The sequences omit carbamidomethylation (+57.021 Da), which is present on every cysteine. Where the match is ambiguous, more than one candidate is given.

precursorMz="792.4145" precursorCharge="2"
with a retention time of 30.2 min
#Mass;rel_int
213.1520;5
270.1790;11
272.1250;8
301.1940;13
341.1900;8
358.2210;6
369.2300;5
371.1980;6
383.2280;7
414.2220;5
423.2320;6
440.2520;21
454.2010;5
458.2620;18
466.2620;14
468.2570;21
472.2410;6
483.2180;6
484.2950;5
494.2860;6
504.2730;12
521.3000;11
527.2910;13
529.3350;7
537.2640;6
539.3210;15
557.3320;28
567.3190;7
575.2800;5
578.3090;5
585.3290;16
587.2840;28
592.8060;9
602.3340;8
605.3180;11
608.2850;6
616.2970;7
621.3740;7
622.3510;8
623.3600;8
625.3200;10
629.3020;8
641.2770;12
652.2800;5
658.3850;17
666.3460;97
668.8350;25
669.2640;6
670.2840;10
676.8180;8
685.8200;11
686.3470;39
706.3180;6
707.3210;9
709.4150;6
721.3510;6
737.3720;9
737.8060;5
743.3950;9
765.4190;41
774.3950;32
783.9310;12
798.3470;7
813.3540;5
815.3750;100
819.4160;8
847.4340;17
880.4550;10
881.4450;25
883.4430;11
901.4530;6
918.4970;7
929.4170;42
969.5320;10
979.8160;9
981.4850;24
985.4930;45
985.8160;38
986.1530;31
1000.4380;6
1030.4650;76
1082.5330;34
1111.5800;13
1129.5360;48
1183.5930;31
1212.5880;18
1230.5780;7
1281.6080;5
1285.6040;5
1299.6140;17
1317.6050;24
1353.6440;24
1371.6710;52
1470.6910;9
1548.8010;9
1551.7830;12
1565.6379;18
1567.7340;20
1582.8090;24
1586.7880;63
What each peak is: 468.2570 (y4) | 666.3460 (y6) | 765.4190 (y7) | 880.4550 (y8) | 981.4850 (y9) | 1082.5330 (y10) | 1183.5930 (y11) | 1371.6710 (y13) | 686.3470 (y13++) | 819.4160 (b8) | 918.4970 (b9) | 1353.6440 (y13-H2O) | 383.2280 (b4-H2O) | 585.3290 (b6-H2O)
Leading candidate: VISTTTTDVPTSFSK
Certainty: very strong, 99%
Alternatives: none found
Formula: C69H114N16O26; Monoisotopic mass: 1582.8090 Da; Error: +3.4 ppm; Backbone bonds with an ion: 8 of 14; Protein's organism: Flavobacterium johnsoniae; Precursor neutral mass: 1582.814 Da; Cleavage: one end was not made by the enzyme

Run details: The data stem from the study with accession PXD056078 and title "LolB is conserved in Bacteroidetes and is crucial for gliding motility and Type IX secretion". Sample source (organism): Flavobacterium johnsoniae. Cleavage enzyme: trypsin. Instrument = timsTOF Pro.